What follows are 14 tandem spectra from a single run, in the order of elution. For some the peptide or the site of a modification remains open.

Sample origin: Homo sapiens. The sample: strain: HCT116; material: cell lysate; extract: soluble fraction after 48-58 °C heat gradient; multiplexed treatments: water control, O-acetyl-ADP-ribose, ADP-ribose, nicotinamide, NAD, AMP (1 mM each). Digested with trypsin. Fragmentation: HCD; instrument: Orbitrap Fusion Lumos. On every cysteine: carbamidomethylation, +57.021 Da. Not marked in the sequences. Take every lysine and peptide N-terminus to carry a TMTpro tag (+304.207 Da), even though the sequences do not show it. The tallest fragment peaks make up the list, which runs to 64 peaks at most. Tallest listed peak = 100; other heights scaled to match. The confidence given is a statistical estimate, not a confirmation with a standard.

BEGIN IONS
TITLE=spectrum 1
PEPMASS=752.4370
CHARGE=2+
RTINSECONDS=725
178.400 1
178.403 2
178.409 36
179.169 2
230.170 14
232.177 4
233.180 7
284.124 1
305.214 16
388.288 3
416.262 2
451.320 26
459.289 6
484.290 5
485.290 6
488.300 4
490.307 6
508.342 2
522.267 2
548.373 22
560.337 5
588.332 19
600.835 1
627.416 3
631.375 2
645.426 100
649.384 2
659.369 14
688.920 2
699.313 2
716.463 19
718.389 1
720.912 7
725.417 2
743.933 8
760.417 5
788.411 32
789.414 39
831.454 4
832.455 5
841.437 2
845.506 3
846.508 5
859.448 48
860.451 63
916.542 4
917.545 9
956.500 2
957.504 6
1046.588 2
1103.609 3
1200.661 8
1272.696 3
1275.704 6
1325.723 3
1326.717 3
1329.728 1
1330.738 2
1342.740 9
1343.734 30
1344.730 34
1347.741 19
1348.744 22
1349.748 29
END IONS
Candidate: none found

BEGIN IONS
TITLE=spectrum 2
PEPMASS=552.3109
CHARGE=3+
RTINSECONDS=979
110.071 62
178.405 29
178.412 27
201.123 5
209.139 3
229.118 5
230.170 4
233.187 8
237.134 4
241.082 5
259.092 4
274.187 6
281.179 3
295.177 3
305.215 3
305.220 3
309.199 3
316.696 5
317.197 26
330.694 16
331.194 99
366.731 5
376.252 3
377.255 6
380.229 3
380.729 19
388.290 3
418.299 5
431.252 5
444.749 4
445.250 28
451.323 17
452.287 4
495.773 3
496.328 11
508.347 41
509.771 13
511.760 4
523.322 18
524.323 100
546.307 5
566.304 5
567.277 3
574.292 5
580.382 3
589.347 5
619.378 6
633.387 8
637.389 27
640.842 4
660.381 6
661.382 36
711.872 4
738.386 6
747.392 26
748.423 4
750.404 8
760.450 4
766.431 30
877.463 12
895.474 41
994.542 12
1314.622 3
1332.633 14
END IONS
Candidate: LENVENLLHNR
P(correct): 50%
Other contenders: other (prob. 50%)
Peak identities:
| m/z | ion |
|---|---|
| 110.07 | imm(H) |
| 305.22 | tag ion |
| 418.30 | b1 |
| 546.31 | prec-H2O+++ |
| 633.39 | a3 |
| 661.38 | b3 |
| 760.45 | b4 |
| 766.43 | y6 |
| 877.46 | y7-H2O |
| 895.47 | y7 |
| 994.54 | y8 |

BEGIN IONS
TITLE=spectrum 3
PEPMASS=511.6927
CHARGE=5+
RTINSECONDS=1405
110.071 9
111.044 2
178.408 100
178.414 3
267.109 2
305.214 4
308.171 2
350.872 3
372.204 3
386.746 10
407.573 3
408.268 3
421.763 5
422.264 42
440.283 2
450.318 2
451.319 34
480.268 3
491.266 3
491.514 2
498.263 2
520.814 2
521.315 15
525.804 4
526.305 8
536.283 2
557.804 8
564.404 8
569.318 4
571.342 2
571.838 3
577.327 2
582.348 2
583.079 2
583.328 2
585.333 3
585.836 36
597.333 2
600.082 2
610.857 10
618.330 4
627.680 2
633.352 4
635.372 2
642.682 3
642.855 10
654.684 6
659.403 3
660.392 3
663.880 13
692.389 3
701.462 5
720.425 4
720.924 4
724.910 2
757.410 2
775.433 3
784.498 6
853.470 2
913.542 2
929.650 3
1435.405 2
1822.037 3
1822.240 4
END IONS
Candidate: no reliable match

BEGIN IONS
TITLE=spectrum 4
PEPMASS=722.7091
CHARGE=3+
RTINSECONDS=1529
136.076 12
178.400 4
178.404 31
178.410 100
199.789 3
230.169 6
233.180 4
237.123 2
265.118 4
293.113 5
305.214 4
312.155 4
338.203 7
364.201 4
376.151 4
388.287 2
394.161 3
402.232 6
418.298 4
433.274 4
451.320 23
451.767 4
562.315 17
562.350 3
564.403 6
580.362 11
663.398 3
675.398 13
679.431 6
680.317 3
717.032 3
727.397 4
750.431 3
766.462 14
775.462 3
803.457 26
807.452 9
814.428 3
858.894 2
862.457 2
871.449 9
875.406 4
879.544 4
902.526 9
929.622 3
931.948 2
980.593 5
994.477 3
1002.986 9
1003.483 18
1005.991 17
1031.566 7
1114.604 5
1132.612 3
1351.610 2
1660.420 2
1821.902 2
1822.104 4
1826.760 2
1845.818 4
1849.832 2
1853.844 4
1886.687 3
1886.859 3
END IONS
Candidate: no reliable match

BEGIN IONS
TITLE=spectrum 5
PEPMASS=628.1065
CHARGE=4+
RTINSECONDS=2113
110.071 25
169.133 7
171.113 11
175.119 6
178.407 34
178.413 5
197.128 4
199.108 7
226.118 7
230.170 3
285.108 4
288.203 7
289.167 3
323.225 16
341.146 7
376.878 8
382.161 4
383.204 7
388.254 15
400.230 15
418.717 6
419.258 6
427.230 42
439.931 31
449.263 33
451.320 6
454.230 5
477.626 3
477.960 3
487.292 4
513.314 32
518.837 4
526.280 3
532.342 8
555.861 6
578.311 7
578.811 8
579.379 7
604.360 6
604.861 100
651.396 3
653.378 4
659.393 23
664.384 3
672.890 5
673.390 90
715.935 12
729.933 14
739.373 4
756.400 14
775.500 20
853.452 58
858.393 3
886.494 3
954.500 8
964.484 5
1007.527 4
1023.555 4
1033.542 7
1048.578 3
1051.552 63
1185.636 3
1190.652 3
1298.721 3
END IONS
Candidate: no peptide assigned

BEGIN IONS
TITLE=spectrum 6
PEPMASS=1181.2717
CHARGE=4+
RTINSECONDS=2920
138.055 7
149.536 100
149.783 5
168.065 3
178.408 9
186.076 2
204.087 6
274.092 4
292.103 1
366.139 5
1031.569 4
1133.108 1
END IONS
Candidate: unidentified

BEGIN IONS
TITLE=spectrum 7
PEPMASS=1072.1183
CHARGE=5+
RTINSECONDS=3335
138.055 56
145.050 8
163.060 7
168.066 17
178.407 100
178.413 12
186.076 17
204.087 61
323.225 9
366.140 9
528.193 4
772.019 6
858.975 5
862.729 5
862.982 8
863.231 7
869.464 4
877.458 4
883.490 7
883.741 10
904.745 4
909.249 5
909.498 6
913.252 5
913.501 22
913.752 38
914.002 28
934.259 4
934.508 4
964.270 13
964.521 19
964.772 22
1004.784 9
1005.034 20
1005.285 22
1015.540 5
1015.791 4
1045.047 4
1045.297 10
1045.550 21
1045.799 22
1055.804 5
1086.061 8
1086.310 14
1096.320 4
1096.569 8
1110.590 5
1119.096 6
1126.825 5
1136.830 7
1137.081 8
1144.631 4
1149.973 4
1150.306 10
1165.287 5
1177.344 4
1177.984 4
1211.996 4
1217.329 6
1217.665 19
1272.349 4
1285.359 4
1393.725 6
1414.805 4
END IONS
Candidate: unknown

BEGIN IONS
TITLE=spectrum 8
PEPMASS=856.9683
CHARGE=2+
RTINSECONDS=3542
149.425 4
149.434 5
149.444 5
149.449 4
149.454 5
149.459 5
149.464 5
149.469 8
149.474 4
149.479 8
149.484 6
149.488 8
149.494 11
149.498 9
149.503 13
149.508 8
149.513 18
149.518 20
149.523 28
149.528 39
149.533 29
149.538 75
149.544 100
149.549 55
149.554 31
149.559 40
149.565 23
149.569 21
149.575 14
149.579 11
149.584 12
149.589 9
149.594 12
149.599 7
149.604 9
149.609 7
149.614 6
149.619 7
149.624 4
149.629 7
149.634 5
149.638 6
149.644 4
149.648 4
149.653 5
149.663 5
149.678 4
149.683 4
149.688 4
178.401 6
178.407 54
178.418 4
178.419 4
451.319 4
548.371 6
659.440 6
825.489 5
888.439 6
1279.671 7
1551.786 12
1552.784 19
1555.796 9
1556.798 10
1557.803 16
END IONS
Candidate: not identified

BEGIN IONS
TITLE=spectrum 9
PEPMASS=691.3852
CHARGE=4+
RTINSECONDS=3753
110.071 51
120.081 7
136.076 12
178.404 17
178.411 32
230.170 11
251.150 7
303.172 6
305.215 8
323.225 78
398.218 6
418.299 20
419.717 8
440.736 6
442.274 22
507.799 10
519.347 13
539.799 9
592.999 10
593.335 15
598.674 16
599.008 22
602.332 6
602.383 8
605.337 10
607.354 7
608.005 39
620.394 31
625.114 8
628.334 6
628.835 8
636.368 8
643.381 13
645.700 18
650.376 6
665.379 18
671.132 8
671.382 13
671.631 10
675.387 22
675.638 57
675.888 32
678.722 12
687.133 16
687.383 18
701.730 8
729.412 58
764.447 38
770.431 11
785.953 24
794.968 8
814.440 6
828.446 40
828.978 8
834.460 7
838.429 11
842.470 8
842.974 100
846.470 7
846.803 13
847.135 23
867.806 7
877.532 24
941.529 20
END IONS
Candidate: unassigned

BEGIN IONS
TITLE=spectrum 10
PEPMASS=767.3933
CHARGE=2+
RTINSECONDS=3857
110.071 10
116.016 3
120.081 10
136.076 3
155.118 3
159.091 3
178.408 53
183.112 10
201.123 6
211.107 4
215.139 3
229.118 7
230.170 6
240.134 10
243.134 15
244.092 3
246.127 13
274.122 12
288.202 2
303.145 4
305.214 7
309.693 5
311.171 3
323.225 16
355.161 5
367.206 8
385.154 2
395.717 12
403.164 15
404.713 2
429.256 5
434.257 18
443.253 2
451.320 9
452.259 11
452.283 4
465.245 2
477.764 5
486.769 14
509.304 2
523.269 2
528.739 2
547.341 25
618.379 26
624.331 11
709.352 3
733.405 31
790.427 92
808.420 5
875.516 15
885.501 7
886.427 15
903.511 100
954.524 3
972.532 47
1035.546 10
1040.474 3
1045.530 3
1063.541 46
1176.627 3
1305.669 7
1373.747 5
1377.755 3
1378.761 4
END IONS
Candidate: unknown

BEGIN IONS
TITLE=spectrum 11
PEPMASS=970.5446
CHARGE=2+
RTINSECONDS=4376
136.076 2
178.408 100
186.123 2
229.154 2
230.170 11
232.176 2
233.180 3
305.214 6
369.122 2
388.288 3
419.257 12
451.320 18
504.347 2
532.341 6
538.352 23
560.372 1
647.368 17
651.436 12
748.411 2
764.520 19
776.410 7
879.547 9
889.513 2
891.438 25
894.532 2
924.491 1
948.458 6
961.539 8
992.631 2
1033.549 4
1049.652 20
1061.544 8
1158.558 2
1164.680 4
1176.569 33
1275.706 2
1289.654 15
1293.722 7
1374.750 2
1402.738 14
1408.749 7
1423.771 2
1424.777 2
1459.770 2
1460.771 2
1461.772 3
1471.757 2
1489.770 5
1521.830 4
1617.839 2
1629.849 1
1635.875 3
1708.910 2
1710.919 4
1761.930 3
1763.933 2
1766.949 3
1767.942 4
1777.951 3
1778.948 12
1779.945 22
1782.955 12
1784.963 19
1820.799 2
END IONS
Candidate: unidentified

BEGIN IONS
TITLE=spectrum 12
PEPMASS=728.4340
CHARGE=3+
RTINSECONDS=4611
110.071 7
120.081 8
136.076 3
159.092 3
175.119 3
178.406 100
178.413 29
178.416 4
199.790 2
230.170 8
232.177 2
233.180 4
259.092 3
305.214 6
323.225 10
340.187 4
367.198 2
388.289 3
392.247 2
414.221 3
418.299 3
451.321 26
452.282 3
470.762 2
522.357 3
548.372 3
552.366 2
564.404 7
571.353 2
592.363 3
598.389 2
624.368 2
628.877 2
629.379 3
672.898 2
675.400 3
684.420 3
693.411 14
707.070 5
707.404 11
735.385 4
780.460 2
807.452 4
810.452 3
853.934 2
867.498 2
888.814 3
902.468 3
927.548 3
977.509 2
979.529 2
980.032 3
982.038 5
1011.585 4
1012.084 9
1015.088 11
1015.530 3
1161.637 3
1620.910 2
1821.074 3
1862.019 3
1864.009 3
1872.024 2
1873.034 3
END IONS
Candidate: not identified

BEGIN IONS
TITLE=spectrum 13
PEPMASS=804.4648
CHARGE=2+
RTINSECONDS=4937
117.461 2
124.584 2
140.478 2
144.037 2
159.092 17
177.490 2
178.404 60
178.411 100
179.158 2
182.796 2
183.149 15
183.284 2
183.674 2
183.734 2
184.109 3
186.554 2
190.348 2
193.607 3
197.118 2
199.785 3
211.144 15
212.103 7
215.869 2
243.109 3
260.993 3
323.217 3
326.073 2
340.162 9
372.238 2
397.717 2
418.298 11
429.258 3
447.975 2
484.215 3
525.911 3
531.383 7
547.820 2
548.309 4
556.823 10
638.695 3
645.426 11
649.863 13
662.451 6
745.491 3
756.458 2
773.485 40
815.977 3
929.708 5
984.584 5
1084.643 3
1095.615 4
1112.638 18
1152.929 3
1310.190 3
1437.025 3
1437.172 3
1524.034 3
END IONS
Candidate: unidentified

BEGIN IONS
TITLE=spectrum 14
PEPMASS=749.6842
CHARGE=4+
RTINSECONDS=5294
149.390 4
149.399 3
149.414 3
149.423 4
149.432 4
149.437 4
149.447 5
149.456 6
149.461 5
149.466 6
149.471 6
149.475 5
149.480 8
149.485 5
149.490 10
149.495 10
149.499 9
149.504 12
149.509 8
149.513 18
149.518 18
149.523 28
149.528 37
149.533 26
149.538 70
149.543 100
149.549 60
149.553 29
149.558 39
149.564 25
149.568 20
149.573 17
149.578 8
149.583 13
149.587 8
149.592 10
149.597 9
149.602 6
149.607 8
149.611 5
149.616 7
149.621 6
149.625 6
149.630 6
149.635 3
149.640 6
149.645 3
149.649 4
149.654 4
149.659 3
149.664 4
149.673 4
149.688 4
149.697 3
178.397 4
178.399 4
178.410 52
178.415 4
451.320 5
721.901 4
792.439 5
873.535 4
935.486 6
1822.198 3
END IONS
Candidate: none found